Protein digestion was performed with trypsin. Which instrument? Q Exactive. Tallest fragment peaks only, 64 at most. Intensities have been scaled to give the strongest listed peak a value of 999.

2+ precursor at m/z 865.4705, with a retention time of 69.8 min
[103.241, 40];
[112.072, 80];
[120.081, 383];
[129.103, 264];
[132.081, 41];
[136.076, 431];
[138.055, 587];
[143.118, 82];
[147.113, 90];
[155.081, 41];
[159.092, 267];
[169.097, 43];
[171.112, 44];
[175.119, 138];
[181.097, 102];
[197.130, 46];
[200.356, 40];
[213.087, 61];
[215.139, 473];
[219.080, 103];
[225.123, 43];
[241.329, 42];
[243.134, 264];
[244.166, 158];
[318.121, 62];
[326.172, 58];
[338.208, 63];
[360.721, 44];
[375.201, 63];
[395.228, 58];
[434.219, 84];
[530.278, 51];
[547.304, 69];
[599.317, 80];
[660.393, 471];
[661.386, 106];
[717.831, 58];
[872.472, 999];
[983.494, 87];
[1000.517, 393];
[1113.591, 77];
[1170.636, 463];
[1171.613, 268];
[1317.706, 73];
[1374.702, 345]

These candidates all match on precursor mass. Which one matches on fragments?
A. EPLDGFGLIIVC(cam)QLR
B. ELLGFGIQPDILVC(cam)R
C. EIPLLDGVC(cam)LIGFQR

(B)

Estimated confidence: 0.99
Fragment annotation: 175.119: y1; 434.219: y3; 547.304: y4; 660.393: y5; 872.472: y7; 1000.517: y8; 1113.591: y9; 1170.636: y10; 1317.706: y11; 1374.702: y12; 243.134: b2; 318.121: y2-NH3; 530.278: y4-NH3; 983.494: y8-NH3; 225.123: b2-H2O; 338.208: b3-H2O; 395.228: b4-H2O; 599.317: b6-H2O; 215.139: a2; 143.118: internal-LG-CO; 171.112: internal-LG; 213.087: internal-PD; 326.172: internal-PDI; 375.201: internal-LGFG; 120.081: imm F